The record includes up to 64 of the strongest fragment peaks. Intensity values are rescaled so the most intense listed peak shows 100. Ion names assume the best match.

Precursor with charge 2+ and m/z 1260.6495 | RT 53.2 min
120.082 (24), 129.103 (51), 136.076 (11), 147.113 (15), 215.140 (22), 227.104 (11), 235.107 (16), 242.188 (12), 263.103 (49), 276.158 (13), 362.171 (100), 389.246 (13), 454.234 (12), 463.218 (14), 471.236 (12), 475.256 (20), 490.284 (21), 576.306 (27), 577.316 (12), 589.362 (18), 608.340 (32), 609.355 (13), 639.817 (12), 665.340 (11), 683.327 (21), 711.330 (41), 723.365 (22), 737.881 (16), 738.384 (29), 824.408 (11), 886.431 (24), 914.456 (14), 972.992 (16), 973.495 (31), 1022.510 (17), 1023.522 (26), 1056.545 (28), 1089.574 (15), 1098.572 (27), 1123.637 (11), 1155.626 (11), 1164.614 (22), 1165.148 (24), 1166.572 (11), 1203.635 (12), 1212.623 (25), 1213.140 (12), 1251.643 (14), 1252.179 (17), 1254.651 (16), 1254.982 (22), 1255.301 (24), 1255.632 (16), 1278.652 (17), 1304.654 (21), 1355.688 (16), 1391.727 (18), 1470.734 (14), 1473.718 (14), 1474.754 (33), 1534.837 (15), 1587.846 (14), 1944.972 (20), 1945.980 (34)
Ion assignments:
m/z 147.11: y1 +K
m/z 608.34: y5
m/z 723.37: y6 +N[+0.9840]
m/z 886.43: y7 +Y
m/z 1056.55: y9 +GI
m/z 1304.65: y11 +TF
m/z 1474.75: y13 +GL
m/z 737.88: y13++
m/z 1587.85: y14 +I
m/z 1944.97: y17 +PEM
m/z 972.99: y17++
m/z 1023.52: y18++ +T
m/z 263.10: b2 +DF
m/z 362.17: b3 +V
m/z 475.26: b4 +I
m/z 576.31: b5 +T
m/z 129.10: y1-H2O
m/z 235.11: a2
m/z 1251.64: p-H2O++
m/z 120.08: imm F
m/z 136.08: imm Y
m/z 973.50: y17++ M+1
m/z 1945.98: y17 M+1
Assignment: DFVITPEMIGLTFGIYN[+0.9840]GKEFK
Estimated confidence: 99%
Modifications: deamidation on N17 | Error: +7.4 ppm | Explained intensity: 48% | Backbone bonds with an ion: 12 of 21 | Protein: Small ribosomal subunit protein uS19 (rps19, Q6LX07) | Position in protein: 98-119 | Observed mass: 2519.284 Da | Order not shown by the fragments: D1-F2, P6-M8, G10-L11, T12-F13, G14-I15, G18-F21

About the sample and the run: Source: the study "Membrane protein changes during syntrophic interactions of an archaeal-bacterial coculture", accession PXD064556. The study covers Nitratidesulfovibrio vulgaris str. Hildenborough and Methanococcus maripaludis S2. Sample details: treatment: monoculture; material: whole cells; medium: CCMA medium, anaerobic, 37 °C; time: stationary phase. The peptides result from digestion with trypsin. Instrument = Orbitrap Exploris 480; fragmentation = HCD.